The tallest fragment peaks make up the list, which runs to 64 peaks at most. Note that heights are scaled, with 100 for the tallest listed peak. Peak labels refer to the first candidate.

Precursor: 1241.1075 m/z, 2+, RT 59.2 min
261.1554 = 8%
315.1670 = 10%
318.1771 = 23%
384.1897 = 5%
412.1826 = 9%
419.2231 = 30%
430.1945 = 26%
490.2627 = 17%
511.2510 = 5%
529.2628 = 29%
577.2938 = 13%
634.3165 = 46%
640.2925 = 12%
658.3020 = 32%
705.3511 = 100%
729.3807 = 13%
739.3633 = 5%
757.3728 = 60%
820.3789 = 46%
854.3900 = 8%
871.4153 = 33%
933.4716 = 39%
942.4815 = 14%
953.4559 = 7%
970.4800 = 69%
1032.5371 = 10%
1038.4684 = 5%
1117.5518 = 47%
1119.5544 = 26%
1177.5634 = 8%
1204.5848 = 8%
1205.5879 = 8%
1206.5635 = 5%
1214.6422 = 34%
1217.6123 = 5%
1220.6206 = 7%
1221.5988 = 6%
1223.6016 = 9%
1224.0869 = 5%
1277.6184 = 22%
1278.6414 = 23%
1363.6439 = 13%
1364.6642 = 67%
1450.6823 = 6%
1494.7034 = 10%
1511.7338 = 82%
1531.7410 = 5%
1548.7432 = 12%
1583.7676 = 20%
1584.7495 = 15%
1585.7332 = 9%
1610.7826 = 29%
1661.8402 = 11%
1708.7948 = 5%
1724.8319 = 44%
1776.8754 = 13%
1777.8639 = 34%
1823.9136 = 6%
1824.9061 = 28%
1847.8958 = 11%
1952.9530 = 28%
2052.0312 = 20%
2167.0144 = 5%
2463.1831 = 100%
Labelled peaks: 261.1554 = y2 | 318.1771 = y3 | 419.2231 = y4 | 490.2627 = y5 | 577.2938 = y6 | 634.3165 = y7 | 705.3511 = y8 | 820.3789 = y9 | 933.4716 = y10 | 1032.5371 = y11 | 1119.5544 = y12 | 1220.6206 = y13 | 1277.6184 = y14 | 1364.6642 = y15 | 1511.7338 = y16 | 1610.7826 = y17 | 1724.8319 = y18 | 1823.9136 = y19 | 1952.9530 = y20 | 2052.0312 = y21 | 315.1670 = b3 | 430.1945 = b4 | 529.2628 = b5 | 658.3020 = b6 | 757.3728 = b7 | 871.4153 = b8 | 970.4800 = b9 | 1117.5518 = b10 | 1204.5848 = b11 | 1548.7432 = b15 | 1661.8402 = b16 | 1776.8754 = b17 | 1847.8958 = b18 | 1494.7034 = y16-NH3 | 412.1826 = b4-H2O | 511.2510 = b5-H2O | 640.2925 = b6-H2O | 739.3633 = b7-H2O | 854.3900 = b8-NH3 | 953.4559 = b9-NH3 | 1531.7410 = b15-NH3 | 729.3807 = a7 | 1205.5879 = b11+i
Peptide matches: {"KGEDVEVNVFSGTSVLDAGSATGNK": "99%"}
Calculated mass: 2480.2031 Da | Mass error: -1.1 ppm | Cleavages seen: 21 of 24 | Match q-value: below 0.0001 | Protein: Fumarylacetoacetase-like C-terminal domain-containing protein (SMACR_01852, A0A8S9A0D3) | Precursor neutral mass: 2480.200 Da | Order not fixed by the main ion series: K1-E3, N24-K25

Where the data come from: Species sampled: Sordaria macrospora. Proteins were proteolysed with trypsin.